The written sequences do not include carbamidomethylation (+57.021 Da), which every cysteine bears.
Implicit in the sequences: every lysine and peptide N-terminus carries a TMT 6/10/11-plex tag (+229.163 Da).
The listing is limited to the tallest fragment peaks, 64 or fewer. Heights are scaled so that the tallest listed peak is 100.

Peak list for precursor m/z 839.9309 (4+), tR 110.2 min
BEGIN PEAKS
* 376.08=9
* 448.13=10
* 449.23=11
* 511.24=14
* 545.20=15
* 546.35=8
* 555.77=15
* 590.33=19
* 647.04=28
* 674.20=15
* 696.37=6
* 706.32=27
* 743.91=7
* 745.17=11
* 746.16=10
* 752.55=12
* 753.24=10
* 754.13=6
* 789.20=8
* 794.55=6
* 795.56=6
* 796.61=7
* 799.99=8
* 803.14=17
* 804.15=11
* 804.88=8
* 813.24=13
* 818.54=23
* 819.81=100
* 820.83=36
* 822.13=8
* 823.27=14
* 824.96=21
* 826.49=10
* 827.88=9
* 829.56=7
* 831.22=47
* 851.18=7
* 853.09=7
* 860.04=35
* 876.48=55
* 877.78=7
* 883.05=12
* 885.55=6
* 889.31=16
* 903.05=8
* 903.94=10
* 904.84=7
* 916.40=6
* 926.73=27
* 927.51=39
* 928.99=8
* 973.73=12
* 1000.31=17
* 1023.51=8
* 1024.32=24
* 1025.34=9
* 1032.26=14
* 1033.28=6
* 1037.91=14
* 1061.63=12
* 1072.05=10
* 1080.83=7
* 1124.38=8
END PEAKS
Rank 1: SAYCAASVASLTNIITPDLFEGTAEWIAR (very strong)
Theoretical neutral mass: 3355.6961 Da
Backbone bonds with an ion: 11 of 28
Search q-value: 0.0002
From protein: Protein farnesyltransferase subunit beta (Fntb, Q8K2I1)
Protein positions: 203-231
Measured neutral mass: 3355.694 Da
Stretches of unproven order: S1-A6, S7-A9, S10-T12, P17-F20, E21-T23, W26-R29
Annotated peaks: y4 at 545.20, y5 at 674.20, y6 at 745.17, y14^2 at 803.14, b14^2 at 819.81, b6 at 853.09, y15^2 at 860.04, b15^2 at 876.48, y16^2 at 916.40, b16^2 at 926.73, y17^2 at 973.73, y9 at 1032.26, y9 13C at 1033.28, y20^2 at 1124.38

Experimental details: Organism: Mus musculus. The peptides come from proteins digested with trypsin. Fragment ions were generated by CID. Fragment masses are of low resolution, good to about 0.5 m/z.